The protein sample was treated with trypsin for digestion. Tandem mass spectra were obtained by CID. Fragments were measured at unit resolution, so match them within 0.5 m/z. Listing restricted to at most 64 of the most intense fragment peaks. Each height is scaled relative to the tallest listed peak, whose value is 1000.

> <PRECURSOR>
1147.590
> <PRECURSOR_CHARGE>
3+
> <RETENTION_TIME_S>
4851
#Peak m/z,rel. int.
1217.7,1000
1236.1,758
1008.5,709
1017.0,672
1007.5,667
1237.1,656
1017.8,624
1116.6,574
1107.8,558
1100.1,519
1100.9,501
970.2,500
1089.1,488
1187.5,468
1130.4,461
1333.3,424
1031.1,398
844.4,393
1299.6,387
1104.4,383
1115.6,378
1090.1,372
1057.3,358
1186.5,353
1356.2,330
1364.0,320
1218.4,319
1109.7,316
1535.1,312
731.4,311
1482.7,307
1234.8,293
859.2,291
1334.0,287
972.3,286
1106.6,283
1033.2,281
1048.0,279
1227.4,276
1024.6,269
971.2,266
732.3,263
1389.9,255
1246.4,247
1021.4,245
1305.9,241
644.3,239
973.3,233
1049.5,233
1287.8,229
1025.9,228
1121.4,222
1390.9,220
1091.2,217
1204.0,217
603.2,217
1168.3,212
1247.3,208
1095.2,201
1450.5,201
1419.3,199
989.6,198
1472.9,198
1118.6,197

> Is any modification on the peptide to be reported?
No reportable modification.

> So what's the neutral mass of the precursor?
Applying (m/z − 1.00728) × 3 yields 3439.748 Da.

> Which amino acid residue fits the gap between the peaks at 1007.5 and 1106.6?
The residue mass of valine (V) is 99.1, which matches the gap of 99.1.

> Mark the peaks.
{"644.3": "y(6)", "731.4": "y(7) +S", "844.4": "y(8) +I", "1007.5": "y(9) +Y", "1106.6": "y(10) +V", "1234.8": "y(11) +Q", "1450.5": "y(13) +SE", "989.6": "y(18)++", "1033.2": "y(19)++ +S", "1187.5": "y(22)++ +PPD", "1236.1": "y(23)++ +P", "1333.3": "y(25)++ +GH", "1389.9": "y(26)++ +L", "1482.7": "y(29)++ +GGA", "970.2": "b(11)", "1104.4": "b(23)++", "1168.3": "b(24)++ +Q", "1217.7": "b(25)++ +V", "1535.1": "b(31)++", "1095.2": "b(23)-H2O++", "971.2": "b(11) isotope"}

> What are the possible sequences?
#1 MFAGAGGALGHPPPDSPTLDTSEQVYISSLALLK - 0.99

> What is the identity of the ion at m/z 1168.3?
The ion b(24)++ accounts for m/z 1168.3: the first 24 residues (MFAGAGGALGHPPPDSPTLDTSEQ), charge 2+.